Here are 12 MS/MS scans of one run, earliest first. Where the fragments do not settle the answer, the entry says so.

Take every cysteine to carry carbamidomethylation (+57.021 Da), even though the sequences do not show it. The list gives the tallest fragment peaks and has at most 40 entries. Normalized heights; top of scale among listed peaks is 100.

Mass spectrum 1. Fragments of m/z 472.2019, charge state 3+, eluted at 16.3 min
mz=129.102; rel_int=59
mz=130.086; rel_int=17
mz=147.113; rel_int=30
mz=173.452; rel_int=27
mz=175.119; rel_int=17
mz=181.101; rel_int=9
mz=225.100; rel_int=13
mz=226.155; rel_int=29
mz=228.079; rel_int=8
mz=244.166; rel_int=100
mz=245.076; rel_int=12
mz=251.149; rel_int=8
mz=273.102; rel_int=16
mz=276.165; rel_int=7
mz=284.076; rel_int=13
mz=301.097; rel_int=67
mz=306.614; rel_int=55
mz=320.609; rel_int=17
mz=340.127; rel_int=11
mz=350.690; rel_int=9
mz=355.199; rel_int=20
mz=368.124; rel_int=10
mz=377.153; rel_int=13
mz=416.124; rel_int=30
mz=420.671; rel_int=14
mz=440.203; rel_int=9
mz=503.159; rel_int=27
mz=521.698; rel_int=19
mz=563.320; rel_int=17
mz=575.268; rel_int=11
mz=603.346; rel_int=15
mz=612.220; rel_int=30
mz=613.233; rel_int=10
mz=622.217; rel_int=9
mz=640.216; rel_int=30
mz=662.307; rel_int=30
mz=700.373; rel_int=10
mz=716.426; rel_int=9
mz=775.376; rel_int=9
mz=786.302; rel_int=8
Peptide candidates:
- M(+31.99)HDSHLSSDEPK | 0.85
Monoisotopic mass: 1413.5831 Da
Explained intensity: 72%
Source protein: Excitatory amino acid transporter 2 (Slc1a2, P43006)
Neutral mass: 1413.584 Da
Order not fixed by the main ion series: M1-H2, S8-D9
Peak labels:
244.166 y2+
301.097 b2+
129.102 y1-H2O+
416.124 b3+
662.307 y6+
147.113 y1+
612.220 a5+
640.216 b5+
226.155 y2-H2O+
503.159 b4+
355.199 y3-H2O+
521.698 b9++
320.609 b5++
130.086 y1-NH3+
273.102 a2+
420.671 b7++
225.100 internal SH
377.153 b6++
245.076 internal DE
575.268 y5+
340.127 internal HDS
775.376 y7+
251.149 internal HL

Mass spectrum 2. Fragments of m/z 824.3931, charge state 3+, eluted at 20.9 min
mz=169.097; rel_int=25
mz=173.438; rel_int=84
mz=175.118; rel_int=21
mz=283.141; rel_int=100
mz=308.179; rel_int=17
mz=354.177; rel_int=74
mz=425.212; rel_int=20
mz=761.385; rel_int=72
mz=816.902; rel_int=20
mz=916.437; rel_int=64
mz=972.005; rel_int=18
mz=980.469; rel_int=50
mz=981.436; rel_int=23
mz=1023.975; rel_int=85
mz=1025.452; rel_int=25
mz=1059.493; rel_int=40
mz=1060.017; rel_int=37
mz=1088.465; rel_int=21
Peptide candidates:
- (+26.02)-AANAASGAGGSSAAAGSRPGDGGSLGSGAR | 0.40
Neutral mass: 2470.157 Da
Peak labels:
283.141 b3+
1023.975 y25++
354.177 b4+
761.385 y9+
916.437 y22++
980.469 y24++
1059.493 y26++
169.097 b2+
981.436 b13-H2O+
175.118 y1+
425.212 b5+

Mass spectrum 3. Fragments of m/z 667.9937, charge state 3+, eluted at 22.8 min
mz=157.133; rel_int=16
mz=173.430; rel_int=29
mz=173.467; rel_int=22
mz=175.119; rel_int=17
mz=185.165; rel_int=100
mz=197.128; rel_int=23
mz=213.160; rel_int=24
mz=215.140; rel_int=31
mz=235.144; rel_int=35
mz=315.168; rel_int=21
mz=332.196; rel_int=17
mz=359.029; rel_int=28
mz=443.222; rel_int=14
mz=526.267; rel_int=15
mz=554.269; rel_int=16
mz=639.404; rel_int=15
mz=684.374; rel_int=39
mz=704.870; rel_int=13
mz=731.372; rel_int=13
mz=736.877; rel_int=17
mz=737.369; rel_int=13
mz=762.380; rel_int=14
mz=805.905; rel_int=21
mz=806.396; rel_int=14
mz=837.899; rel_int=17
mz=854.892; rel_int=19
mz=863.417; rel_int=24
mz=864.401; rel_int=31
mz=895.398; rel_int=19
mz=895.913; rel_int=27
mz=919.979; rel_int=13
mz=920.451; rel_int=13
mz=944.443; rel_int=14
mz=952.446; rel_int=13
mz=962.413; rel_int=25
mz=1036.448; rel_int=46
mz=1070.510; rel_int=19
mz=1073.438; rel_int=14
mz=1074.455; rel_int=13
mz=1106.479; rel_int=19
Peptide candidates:
- VLDSDGSDRLHM(+15.99)SLQQGK | 0.40
Neutral mass: 2000.959 Da
Peak labels:
185.165 a2+
863.417 y16-CH4SO++
213.160 b2+
315.168 y3-NH3+
805.905 y15-CH4SO++
895.398 y16++
837.899 y15++
736.877 y13++
332.196 y3+
443.222 y4-NH3+
704.870 y13-CH4SO++

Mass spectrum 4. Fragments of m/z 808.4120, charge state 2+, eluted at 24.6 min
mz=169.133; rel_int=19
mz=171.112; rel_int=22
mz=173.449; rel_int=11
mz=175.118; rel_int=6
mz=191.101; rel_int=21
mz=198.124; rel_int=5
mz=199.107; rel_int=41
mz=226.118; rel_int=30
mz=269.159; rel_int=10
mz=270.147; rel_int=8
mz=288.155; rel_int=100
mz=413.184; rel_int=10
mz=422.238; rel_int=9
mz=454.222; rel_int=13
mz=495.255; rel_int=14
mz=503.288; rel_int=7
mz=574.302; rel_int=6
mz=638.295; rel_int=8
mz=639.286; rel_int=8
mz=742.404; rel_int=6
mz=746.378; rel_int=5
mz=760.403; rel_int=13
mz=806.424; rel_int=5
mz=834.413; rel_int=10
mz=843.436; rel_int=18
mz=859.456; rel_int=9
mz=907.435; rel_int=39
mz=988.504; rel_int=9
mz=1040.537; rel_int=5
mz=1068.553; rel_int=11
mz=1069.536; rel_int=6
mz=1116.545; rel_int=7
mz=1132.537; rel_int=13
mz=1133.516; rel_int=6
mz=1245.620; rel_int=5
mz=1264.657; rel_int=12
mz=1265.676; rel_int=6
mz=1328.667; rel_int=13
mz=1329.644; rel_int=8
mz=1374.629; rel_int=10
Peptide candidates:
- (+26.02)-GGKPEPPAM(+15.99)PQPVPTA | 0.40
Neutral mass: 1614.809 Da
Peak labels:
288.155 y3+
199.107 internal PT
907.435 b9+
226.118 internal PQ
171.112 internal PT-CO
191.101 y2+
843.436 b9-CH4SO+
495.255 b5+
1132.537 b11+
760.403 b8+
454.222 b9++
1328.667 b13+
1068.553 b11-CH4SO+
413.184 internal PPAM(+15.99)
269.159 b3+
422.238 internal PQPV
270.147 y3-H2O+
638.295 internal PPAM(+15.99)PQ
1329.644 y13-H2O+
574.302 b6-H2O+
198.124 internal PQ-CO

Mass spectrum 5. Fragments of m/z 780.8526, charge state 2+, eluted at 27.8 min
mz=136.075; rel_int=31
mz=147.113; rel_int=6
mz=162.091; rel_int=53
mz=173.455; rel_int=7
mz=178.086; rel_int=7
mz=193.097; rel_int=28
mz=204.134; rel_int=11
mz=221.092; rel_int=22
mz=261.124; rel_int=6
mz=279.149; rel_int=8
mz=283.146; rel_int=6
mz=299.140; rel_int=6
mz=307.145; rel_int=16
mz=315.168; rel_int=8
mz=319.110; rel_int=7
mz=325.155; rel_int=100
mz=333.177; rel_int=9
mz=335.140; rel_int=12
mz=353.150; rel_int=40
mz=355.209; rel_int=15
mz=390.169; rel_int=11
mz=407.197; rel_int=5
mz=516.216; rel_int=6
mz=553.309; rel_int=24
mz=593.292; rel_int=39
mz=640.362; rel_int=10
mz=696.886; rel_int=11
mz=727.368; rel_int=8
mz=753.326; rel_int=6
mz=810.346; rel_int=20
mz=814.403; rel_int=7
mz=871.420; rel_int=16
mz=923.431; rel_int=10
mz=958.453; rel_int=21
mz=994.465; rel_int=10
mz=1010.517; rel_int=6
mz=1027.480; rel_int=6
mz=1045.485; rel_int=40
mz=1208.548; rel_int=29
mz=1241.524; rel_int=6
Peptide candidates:
- (+42.01)-FYYSSGSSSPTHAK | 0.85
Monoisotopic mass: 1559.6892 Da
Explained intensity: 60%
Source protein: Claudin-11 (Cldn11, Q60771)
Neutral mass: 1559.691 Da
Order not fixed by the main ion series: F1-Y2, P10-T11, H12-A13
Peak labels:
325.155 a2+
162.091 a1+
353.150 b2+
1045.485 y11+
136.075 Y immonium
1208.548 y12+
553.309 y5+
958.453 y10+
871.420 y9+
355.209 y3+
335.140 b2-H2O+
727.368 y7+
814.403 y8+
147.113 y1+
516.216 b3+
1027.480 y11-H2O+

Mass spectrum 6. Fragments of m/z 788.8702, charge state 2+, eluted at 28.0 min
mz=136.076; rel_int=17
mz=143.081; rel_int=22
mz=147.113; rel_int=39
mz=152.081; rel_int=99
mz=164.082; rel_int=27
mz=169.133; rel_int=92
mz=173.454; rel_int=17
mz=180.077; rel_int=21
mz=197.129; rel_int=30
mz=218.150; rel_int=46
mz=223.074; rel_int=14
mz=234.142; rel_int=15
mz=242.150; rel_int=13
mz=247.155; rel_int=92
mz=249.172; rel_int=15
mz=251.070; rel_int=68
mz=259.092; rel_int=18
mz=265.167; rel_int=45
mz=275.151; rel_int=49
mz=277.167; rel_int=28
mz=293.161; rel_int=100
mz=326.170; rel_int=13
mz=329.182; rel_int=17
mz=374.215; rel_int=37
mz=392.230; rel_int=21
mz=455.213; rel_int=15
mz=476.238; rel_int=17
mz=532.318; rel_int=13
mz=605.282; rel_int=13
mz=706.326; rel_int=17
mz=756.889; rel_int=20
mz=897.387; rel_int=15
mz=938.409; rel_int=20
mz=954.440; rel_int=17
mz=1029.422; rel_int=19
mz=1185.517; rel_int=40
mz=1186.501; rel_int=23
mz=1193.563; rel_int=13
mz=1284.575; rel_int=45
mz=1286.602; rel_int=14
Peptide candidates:
- (+42.01)-HLVGVCYTEEEAK | 0.80
Neutral mass: 1575.726 Da
Peak labels:
293.161 b2+
152.081 a1+
275.151 b2-H2O+
218.150 y2+
265.167 a2+
1284.575 y11+
1185.517 y10+
147.113 y1+
374.215 b3-H2O+
392.230 b3+
180.077 b1+
1029.422 y8+
259.092 internal EE
706.326 y6+
476.238 y4+
329.182 y3-H2O+
136.076 Y immonium
605.282 y5+

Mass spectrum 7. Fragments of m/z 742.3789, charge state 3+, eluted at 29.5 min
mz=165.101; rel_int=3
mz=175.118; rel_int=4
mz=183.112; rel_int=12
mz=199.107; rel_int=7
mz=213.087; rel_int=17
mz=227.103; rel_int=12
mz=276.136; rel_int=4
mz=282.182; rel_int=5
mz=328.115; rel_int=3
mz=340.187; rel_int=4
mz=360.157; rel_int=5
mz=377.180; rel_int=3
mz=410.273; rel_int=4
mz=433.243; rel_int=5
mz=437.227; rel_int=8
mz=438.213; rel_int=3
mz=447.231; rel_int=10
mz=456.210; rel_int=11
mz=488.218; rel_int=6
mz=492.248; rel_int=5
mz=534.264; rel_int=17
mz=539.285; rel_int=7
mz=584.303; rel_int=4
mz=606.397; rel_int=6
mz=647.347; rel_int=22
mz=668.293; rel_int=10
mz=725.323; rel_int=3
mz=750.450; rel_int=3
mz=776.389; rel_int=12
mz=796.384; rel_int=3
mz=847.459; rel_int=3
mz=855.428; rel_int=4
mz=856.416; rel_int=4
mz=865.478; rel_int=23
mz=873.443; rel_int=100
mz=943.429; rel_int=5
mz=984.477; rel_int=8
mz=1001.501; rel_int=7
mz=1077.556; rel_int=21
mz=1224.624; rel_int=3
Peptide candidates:
- (+26.02)-VGVKPVGSDPDFQPELSGAGSR | 0.80
Neutral mass: 2224.115 Da
Peak labels:
873.443 y9+
865.478 b9+
647.347 y7+
1077.556 b11+
534.264 y6+
213.087 internal DP
183.112 b2+
227.103 internal PE
776.389 y8+
456.210 internal PVGSD
447.231 y5+
984.477 y10-NH3+
437.227 y9++
199.107 internal PE-CO
539.285 b11++
1001.501 y10+
488.218 internal PDFQ
606.397 b6+
282.182 b3+
492.248 y10-H2O++
360.157 internal PDF
433.243 b9++
856.416 y9-NH3+
175.118 y1+
855.428 y9-H2O+
276.136 internal FQ
340.187 internal PEL
410.273 b4+
1224.624 b12+
750.450 b8+
328.115 internal DPD
847.459 b9-H2O+
165.101 b2-H2O+

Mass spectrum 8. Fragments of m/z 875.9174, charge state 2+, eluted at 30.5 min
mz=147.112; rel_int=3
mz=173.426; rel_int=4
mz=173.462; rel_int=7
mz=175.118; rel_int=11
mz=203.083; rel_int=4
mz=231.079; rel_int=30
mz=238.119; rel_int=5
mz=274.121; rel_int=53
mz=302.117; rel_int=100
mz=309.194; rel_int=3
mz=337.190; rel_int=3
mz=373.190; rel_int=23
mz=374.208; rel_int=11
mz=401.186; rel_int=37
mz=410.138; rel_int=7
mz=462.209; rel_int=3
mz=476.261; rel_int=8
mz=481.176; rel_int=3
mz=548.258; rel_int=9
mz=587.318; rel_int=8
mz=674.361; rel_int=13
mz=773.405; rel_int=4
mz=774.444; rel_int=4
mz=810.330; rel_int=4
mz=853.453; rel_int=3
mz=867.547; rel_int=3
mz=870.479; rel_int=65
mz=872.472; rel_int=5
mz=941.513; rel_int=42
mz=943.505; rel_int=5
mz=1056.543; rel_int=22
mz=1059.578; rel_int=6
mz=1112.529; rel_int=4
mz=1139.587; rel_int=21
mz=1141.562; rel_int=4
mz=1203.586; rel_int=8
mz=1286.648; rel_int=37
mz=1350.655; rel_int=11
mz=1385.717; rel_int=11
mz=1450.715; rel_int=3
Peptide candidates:
- (+42.01)-MGAVFM(+15.99)DAPVSGGVGAAR | 0.90
Monoisotopic mass: 1749.8178 Da
Explained intensity: 88%
Source protein: 3-hydroxyisobutyrate dehydrogenase, mitochondrial (Hibadh, Q99L13)
Neutral mass: 1749.820 Da
Order not fixed by the main ion series: M1-G2, P9-V10, G12-V14, G15-A17
Peak labels:
302.117 b3+
870.479 y10+
274.121 a3+
941.513 y11+
401.186 b4+
1286.648 y14-CH4SO+
231.079 b2+
373.190 a4+
1056.543 y12+
1139.587 y13-CH4SO+
674.361 y8+
1350.655 y14+
175.118 y1+
374.208 y4+
1385.717 y15-CH4SO+
548.258 b5+
587.318 y7+
1203.586 y13+
410.138 internal FM(+15.99)D
203.083 a2+
810.330 b7+
481.176 internal FM(+15.99)DA
853.453 y10-NH3+

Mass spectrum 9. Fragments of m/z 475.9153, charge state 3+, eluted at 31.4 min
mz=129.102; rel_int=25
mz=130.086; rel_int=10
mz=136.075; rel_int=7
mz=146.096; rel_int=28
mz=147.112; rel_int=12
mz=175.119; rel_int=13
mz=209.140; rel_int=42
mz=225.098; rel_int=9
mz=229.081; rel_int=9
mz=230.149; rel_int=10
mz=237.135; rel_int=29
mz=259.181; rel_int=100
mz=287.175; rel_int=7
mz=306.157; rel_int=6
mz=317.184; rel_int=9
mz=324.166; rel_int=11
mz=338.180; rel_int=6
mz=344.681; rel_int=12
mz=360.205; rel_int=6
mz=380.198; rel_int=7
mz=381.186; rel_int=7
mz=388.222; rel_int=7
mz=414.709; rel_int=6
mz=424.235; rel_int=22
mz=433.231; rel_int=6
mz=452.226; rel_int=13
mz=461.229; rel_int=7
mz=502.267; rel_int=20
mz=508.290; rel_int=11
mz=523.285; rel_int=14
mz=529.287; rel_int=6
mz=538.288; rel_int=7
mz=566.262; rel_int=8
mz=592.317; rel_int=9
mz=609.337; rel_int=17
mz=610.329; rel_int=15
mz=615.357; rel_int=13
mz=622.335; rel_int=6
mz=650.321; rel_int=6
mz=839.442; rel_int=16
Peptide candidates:
- (+26.02)-FIHVSHLNASM(+15.99)K | 0.80
Neutral mass: 1424.724 Da
Peak labels:
259.181 a2+
209.140 internal HV-CO
237.135 internal HV
146.096 a1+
129.102 y1-H2O+
424.235 b3+
502.267 y5-CH4SO+
839.442 y8-CH4SO+
610.329 b5+
523.285 b9++
452.226 y4+
147.112 y1+
324.166 internal HVS
230.149 y2-CH4SO+
130.086 y1-NH3+
592.317 b5-H2O+
317.184 y3-CH4SO+
225.098 internal SH
566.262 y5+
381.186 y3+
461.229 internal HVSH
287.175 b2+
388.222 y4-CH4SO+
306.157 internal HVS-H2O

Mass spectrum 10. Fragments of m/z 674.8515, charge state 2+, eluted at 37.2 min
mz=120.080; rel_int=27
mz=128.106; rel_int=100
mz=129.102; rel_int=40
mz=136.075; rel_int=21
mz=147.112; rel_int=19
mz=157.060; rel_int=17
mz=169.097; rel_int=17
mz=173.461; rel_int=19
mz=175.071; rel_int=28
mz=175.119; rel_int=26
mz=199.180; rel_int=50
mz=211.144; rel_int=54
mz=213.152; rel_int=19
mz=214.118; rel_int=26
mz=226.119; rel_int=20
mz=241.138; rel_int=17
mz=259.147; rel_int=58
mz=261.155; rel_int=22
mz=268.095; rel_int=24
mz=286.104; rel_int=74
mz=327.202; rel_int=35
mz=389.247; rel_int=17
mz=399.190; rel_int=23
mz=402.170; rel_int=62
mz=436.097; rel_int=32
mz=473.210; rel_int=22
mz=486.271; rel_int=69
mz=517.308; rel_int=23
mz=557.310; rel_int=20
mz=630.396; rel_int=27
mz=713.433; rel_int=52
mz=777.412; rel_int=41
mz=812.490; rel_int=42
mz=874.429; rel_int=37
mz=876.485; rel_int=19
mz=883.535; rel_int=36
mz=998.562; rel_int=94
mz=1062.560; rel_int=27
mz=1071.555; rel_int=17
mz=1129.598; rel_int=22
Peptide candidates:
- (+42.01)-LMDAVM(+15.99)LQLTR | 0.90
Monoisotopic mass: 1347.6890 Da
Explained intensity: 42%
Source protein: Protein rogdi homolog (Rogdi, Q3TDK6)
Neutral mass: 1347.688 Da
Order not fixed by the main ion series: L1-M2, V5-M6, L9-T10
Peak labels:
128.106 a1+
998.562 y9-CH4SO+
402.170 b3+
259.147 a2+
713.433 y6-CH4SO+
883.535 y8-CH4SO+
1062.560 y9+
630.396 y5+
175.119 y1+
517.308 y4+
1129.598 y10-CH4SO+
473.210 b4+
876.485 y7+
389.247 y3+

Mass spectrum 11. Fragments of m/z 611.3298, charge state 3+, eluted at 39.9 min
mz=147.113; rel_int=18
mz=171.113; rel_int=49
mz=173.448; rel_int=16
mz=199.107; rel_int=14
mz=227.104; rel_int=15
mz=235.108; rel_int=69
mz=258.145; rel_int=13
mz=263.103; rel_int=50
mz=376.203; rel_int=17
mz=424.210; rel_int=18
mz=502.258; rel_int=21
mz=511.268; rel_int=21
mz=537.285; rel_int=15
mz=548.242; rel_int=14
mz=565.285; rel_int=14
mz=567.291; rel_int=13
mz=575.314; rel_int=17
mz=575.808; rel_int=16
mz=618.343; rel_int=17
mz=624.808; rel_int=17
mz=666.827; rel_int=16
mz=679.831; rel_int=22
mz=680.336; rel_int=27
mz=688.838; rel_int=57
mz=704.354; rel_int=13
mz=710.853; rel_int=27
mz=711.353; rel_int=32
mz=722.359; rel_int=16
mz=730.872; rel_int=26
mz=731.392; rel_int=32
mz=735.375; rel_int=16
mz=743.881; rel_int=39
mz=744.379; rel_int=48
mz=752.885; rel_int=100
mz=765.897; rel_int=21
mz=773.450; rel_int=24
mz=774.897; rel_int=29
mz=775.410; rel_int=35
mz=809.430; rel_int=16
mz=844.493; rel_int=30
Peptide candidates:
- GLLPEELTPLILETQK, carrying a calcium ion in place of two protons (+37.947 Da) at an undetermined site | 0.40
Neutral mass: 1830.968 Da
Peak labels:
171.113 b2+
774.897 y13++
765.897 y13-H2O++
147.113 y1+
618.343 y5+
258.145 y2-NH3+

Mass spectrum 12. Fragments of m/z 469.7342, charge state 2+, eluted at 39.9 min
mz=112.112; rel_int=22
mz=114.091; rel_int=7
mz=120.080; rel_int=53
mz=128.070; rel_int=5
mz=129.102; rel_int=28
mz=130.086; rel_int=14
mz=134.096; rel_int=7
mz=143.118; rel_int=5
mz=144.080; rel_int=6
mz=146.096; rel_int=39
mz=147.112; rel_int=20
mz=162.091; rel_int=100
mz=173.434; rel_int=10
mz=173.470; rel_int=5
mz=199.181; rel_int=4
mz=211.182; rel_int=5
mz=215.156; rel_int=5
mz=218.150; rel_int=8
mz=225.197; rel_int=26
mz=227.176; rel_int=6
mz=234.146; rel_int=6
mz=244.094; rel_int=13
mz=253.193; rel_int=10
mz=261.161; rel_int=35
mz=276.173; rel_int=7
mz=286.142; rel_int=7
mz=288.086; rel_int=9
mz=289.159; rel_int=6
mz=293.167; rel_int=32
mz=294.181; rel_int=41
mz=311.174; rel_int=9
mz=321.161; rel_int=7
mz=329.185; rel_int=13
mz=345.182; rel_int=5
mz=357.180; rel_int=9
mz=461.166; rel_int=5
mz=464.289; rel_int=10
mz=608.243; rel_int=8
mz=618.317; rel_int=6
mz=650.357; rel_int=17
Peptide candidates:
- (+26.02)-FFDGDLAK | 0.55
Neutral mass: 937.454 Da
Peak labels:
120.080 F immonium
146.096 a1+
293.167 a2+
129.102 y1-H2O+
147.112 y1+
130.086 y1-NH3+
357.180 internal GDLA
288.086 internal DGD
218.150 y2+
608.243 b5+
321.161 b2+
286.142 internal GDL
618.317 y6+

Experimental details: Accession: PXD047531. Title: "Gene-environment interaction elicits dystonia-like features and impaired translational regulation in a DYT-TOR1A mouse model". The sample was sourced from Mus musculus. Tissue lysed in RIPA buffer, acetone precipitated, reduced and alkylated, separated by SDS-PAGE, each lane cut into 15 slices and digested in-gel with trypsin; nanoLC-MS/MS on Orbitrap Fusion, 30 min C18 gradient, HCD, data-dependent label-free acquisition. Sample conditions: material: cerebral cortex; treatment: naive (no nerve injury); fraction: 5. The digestion used trypsin. Acquisition: HCD on Orbitrap Fusion.